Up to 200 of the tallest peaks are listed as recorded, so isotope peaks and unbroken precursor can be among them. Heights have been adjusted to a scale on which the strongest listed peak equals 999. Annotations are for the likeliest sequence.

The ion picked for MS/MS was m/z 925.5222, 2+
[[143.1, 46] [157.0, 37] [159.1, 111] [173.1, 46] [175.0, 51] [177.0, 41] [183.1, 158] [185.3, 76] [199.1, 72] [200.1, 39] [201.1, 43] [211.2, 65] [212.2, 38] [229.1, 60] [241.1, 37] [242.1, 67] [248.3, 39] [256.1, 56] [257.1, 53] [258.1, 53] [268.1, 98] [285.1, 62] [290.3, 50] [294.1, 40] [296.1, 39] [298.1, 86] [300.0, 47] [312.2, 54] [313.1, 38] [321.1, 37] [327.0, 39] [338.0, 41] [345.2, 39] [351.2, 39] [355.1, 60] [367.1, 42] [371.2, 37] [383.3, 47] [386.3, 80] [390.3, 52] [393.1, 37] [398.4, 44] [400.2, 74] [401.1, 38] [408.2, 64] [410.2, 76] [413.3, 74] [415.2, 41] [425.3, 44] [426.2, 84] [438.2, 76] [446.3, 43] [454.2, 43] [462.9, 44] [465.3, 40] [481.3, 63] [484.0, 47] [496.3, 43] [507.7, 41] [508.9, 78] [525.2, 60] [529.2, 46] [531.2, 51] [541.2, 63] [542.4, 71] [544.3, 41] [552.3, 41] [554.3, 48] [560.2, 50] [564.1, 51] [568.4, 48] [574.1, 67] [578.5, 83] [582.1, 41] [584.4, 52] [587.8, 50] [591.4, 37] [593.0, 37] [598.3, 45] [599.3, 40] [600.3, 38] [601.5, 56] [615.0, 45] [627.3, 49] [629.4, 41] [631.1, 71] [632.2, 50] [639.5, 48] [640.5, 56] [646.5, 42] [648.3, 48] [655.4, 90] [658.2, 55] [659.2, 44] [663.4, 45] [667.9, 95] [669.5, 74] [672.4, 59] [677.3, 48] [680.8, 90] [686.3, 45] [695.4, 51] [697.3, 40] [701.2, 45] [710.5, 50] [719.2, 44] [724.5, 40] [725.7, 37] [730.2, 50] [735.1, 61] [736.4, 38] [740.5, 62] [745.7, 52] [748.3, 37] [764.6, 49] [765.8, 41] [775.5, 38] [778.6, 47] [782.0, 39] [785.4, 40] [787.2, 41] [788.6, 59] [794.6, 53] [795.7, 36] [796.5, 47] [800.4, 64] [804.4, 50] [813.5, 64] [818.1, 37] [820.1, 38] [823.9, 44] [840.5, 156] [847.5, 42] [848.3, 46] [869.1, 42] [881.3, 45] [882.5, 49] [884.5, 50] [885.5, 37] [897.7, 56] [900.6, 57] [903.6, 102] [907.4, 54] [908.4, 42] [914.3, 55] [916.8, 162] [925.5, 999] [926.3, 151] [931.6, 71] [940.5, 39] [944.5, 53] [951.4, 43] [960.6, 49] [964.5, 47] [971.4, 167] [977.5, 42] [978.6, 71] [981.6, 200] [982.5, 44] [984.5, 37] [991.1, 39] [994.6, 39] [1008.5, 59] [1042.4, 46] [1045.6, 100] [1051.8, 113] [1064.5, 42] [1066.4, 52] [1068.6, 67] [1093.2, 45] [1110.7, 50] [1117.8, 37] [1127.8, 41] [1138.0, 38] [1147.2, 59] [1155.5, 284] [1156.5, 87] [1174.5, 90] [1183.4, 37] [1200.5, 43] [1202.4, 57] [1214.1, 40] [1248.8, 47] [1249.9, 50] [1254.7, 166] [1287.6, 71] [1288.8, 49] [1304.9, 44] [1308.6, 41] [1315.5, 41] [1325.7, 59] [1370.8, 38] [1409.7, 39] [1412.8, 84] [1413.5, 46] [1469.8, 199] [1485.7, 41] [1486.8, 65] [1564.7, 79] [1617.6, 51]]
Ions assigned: 185.3 is y1 +R(+10.01), 242.1 is y2 +G, 672.4 is y6, 785.4 is y7 +L, 884.5 is y8 +V, 981.6 is y9 +P, 1068.6 is y10 +S, 1155.5 is y11 +S, 1254.7 is y12 +V, 1469.8 is y15 +GSA, 840.5 is y17 2+ +PL, 268.1 is b3 +GLP, 695.4 is b8, 143.1 is a2, 410.2 is a5, 578.5 is y11 2+ or b7-H2O, 1412.8 is y14 or b15, 916.8 is p-H2O 2+, 982.5 is y9 13C, 1156.5 is y11 13C
Possible identities:
  GLPLGSAVSSPVLFSPVGR(+10.01) 0.99
Modifications: a heavy SILAC label on R19 | Elemental formula: C78[13C]6H138N18[15N]4O24 | Theoretical neutral mass: 1849.0337 Da | Precursor mass error: -2.1 ppm | Share of listed intensity explained: 17% | Bond coverage: 12 of 18 | Protein: Nuclear pore complex protein Nup133 (NUP133, Q8WUM0) | Residues: 36-54 | Observed mass: 1849.030 Da

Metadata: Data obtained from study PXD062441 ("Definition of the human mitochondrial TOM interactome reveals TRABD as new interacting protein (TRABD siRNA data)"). Material from Homo sapiens was analysed. Sample conditions: strain: HEK293 Flp-In T-REx; material: whole cell lysate; medium: SILAC DMEM high glucose with 10% dialyzed FBS; time: 72 h after siRNA transfection; silac mix: TRABD siRNA versus non-targeting siRNA. Proteolysis: trypsin. Setup: Orbitrap Ascend, HCD. Fragment m/z values are accurate only to about 0.5.